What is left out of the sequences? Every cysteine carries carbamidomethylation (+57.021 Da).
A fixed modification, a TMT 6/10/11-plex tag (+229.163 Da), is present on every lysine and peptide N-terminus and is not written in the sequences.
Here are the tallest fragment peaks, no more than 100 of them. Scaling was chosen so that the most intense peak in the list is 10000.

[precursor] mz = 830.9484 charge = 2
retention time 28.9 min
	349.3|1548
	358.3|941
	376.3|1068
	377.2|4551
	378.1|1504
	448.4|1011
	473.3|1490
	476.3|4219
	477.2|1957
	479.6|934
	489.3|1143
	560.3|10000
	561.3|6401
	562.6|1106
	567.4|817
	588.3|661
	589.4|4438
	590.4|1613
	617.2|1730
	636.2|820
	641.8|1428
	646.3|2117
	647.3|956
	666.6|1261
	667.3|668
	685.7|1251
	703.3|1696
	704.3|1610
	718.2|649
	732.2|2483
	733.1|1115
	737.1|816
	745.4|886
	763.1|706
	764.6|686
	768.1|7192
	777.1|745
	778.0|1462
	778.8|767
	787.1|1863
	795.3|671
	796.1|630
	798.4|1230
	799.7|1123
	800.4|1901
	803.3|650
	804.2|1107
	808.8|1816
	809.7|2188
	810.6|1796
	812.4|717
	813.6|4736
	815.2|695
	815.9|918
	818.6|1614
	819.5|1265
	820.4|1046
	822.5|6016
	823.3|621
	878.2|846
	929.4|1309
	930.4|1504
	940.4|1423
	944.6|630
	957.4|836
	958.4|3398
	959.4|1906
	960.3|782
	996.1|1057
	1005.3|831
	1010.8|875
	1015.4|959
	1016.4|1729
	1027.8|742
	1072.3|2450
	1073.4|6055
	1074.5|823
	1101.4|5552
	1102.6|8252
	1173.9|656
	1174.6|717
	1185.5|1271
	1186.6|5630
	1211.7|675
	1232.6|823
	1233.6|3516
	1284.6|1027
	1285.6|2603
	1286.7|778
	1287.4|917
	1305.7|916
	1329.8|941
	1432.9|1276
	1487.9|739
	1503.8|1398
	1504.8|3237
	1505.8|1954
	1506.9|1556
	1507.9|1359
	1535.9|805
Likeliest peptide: FVIGGPQ[Deamidated]GDAGVTGR
Assignment confidence: 98%
PTMs: deamidation on Q7
Formula: C70[13C]4H118N19[15N]O23
Theoretical neutral mass: 1659.8783 Da
Error: +2.4 ppm
Cleavages seen: 9 of 14
Protein match: S-adenosylmethionine synthase isoform type-1 (Mat1a, Q91X83)
Residues: 251-265
Precursor neutral mass: 1659.882 Da
Order not shown by the fragments: G8-D9, G11-R15
Labelled peaks: a1 349.3, b1 377.2, b1 M+1 378.1, b2 476.3, y5 489.3, y6 560.3, b3 589.4, b3 M+1 590.4, b4 646.3, b4 M+1 647.3, b5 703.3, y8 732.2, y8 M+1 733.1, b6 800.4, b7 929.4, y10 958.4, y10 M+1 959.4, y11 1015.4, y12 1072.3, b9 1101.4, y13 1185.5, b11-H2O 1211.7, y14 1284.6

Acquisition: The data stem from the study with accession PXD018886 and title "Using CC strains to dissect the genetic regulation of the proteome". organism=Mus musculus. Experimental condition: material: liver; strain: Collaborative Cross inbred strains (mixed); mixed: 10 Collaborative Cross mice of both sexes plus pooled reference channel. Digestion: trypsin. Acquisition: CID on Orbitrap Fusion Lumos. Fragment masses are of low resolution, good to about 0.5 m/z.